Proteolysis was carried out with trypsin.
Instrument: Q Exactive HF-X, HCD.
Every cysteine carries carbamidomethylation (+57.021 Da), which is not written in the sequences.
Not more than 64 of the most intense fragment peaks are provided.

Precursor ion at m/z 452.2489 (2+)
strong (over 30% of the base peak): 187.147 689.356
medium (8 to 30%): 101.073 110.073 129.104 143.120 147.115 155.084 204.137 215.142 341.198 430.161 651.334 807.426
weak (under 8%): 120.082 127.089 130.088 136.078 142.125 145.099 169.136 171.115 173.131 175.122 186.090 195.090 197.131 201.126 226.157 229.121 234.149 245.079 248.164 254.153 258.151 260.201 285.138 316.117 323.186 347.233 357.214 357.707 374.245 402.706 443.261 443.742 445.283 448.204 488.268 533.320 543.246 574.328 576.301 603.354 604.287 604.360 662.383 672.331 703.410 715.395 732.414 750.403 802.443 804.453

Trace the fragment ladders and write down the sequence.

The precursor at m/z 452.2489, charge 2+, has a neutral mass of 902.483 Da.

Series: y; read from: C-terminus; start: water plus a proton (19.018):
y1 147.115: +128.097 = K
y2 260.201: +113.086 = L/I
y3 374.245: +114.044 = N
y4 445.283: +71.038 = A
y5 574.328: +129.045 = E
y6 689.356: +115.028 = D
y7 802.443: +113.087 = L/I
Mass difference, last y ion to MH+: 101.05 = T

The matched peptide reads TIDEANIK and has a calculated mass of 902.471 Da. These steps cannot tell L from I.

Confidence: almost certain, 99%
Identified fragments:
y_1-H2O+: 129.104
y_1-NH3+: 130.088
y_1+: 147.115
internal AN: 186.090
a_2+: 187.147
b_2-H2O+: 197.131
internal ID-CO: 201.126
b_2+: 215.142
internal ID: 229.121
internal DE: 245.079
y_2+: 260.201
internal DEA: 316.117
y_3-NH3+: 357.214
y_3+: 374.245
internal DEAN: 430.161
y_4+: 445.283
y_5+: 574.328
y_6-NH3+: 672.331
y_6+: 689.356
y_7+: 802.443